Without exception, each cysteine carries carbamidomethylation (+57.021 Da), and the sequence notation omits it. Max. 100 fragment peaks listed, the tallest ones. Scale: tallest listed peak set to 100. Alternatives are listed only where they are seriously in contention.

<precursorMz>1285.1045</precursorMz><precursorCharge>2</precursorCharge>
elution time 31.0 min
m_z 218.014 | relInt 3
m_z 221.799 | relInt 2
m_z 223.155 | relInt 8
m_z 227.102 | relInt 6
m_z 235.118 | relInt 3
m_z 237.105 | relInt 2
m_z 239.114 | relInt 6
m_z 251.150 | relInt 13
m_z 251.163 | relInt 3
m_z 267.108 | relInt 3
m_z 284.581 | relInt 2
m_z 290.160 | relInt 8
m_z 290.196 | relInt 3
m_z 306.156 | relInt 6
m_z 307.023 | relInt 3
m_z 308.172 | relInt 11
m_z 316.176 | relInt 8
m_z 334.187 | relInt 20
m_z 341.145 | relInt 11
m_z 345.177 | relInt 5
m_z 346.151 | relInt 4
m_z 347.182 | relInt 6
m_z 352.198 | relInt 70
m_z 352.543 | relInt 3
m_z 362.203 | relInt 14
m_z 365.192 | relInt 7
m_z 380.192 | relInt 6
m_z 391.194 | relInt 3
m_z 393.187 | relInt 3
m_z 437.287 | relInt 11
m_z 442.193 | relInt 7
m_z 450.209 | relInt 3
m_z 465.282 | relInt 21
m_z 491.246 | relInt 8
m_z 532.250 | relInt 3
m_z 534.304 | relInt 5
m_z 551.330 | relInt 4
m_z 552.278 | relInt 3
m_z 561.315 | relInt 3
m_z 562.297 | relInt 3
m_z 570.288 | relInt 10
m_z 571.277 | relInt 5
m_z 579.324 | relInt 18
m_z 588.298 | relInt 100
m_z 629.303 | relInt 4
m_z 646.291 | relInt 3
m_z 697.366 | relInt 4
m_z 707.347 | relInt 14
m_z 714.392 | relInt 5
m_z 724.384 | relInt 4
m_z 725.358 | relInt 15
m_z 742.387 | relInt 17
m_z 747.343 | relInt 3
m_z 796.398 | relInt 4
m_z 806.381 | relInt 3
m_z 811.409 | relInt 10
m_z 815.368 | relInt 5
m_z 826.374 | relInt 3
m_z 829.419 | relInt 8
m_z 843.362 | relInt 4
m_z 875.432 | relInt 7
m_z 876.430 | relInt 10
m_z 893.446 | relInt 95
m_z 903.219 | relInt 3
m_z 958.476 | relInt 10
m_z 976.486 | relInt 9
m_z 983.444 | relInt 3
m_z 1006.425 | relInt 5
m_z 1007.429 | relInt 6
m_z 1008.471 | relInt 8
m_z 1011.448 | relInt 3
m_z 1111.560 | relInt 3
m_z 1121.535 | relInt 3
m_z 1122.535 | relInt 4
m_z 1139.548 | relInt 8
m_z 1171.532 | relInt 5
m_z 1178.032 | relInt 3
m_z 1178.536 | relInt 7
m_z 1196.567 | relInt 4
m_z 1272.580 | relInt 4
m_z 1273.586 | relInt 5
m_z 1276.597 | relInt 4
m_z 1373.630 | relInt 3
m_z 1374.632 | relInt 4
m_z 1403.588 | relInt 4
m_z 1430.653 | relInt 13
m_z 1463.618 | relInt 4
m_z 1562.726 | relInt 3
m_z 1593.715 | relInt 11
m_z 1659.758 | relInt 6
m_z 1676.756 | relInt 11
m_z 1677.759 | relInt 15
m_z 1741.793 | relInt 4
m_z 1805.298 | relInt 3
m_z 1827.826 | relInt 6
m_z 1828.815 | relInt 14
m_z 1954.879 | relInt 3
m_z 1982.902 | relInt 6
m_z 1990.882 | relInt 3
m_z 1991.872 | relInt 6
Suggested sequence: LTHLNYSFYGTTYDPAHPENTK (confident, 99%)
Elemental formula: C117H165N29O37
Precursor error: +0.9 ppm
Bond coverage: 18 of 21
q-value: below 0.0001
From protein: Chitinase ChiA (chiA, A5FB63)
Organism: Flavobacterium johnsoniae
Residues whose order the peaks leave open: L1-T2, N20-K22
Explained peaks: 362.203 [y_3 +NTK] | 491.246 [y_4 +E] | 588.298 [y_5 +P] | 725.358 [y_6 +H] | 796.398 [y_7 +A] | 893.446 [y_8 +P] | 1008.471 [y_9 +D] | 1171.532 [y_10 +Y] | 1272.580 [y_11 +T] | 1373.630 [y_12 +T] | 1430.653 [y_13 +G] | 1593.715 [y_14 +Y] | 1827.826 [y_16 +SF] | 1990.882 [y_17 +Y] | 1178.032 [y_20++ +HLN] | 352.198 [b_3 +LTH] | 465.282 [b_4 +L] | 579.324 [b_5 +N] | 742.387 [b_6 +Y] | 829.419 [b_7 +S] | 976.486 [b_8 +F] | 1139.548 [b_9 +Y] | 1196.567 [b_10 +G] | 1676.756 [b_14] | 345.177 [y_3-NH3] | 570.288 [y_5-H2O] | 571.277 [y_5-NH3] | 707.347 [y_6-H2O] | 875.432 [y_8-H2O] | 334.187 [b_3-H2O] | 561.315 [b_5-H2O] | 562.297 [b_5-NH3] | 724.384 [b_6-H2O] | 811.409 [b_7-H2O] | 958.476 [b_8-H2O] | 1121.535 [b_9-H2O] | 437.287 [a_4] | 551.330 [a_5] | 714.392 [a_6] | 1111.560 [a_9] | 1276.597 [p-NH3++] | 223.155 [int. HL-CO] | 227.102 [int. PE] | 235.118 [int. HP] | 239.114 [int. TH] | 251.150 [int. HL] | 306.156 [int. PAH] | 341.145 [int. PEN] | 365.192 [int. HLN] | 391.194 [int. LNY] | 442.193 [int. PENT] | 532.250 [int. PAHPE] | 646.291 [int. PAHPEN] | 1122.535 [b_9-H2O 13C] | 1178.536 [y_20++ 13C] | 1273.586 [y_11 13C] | 1374.632 [y_12 13C] | 1677.759 [b_14 13C] | 1991.872 [y_17 13C]

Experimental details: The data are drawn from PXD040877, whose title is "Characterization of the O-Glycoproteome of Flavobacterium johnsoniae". The sample was prepared from Flavobacterium johnsoniae UW101. Sample details: strain: UW101; extract: SDS-PAGE gel bands, trypsin digest. Enzyme used for proteolysis: trypsin. The mass spectrometer was Orbitrap Fusion Lumos.